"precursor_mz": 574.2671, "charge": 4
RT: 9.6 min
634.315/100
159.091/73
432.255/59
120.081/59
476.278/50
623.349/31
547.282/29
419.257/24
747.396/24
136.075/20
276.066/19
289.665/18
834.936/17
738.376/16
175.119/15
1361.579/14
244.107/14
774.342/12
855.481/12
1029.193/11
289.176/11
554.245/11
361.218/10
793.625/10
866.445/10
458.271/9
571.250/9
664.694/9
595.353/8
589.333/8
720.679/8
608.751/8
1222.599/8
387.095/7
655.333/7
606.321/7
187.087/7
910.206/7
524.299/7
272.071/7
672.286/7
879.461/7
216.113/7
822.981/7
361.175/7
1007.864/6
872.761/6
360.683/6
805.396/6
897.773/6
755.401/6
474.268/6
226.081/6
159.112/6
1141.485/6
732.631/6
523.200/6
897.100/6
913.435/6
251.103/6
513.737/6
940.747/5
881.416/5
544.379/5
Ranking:
1. (tmtpro)-NGFDQC(cam)DYGWLSDASVR	99%
Modifications: a TMTpro tag on the N-terminus and carbamidomethylation on C6
Calculated monoisotopic mass: 2293.0394 Da
Share of listed intensity explained: 64%
Backbone bonds with an ion: 12 of 16
Species: Homo sapiens
Order not shown by the fragments: Q5-D7, Y8-G9, S15-V16
Fragment ions: 175.12 = y1 +R, 361.22 = y3 +SV, 432.26 = y4 +A, 547.28 = y5 +D, 634.32 = y6 +S, 747.40 = y7 +L, 419.26 = b1 +(tmtpro)-N, 476.28 = b2 +G, 623.35 = b3 +F, 738.38 = b4 +D, 1141.49 = b7 +QC(cam)D, 1361.58 = b9 +YG, 458.27 = b2-H2O, 606.32 = b3-NH3, 595.35 = a3, 216.11 = int(GW-CO), 244.11 = int(GW), 276.07 = int(C(cam)D), 120.08 = immonium F, 136.08 = immonium Y, 159.09 = immonium W

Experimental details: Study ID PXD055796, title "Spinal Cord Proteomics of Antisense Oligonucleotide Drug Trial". Source species: Homo sapiens. Conditions of this sample: run type: fraction series; material: spinal cord tissue; extract: high-pH reversed-phase peptide fraction; fraction: 62. The digest was prepared with trypsin. Acquisition details: instrument Orbitrap Astral, fragmentation HCD.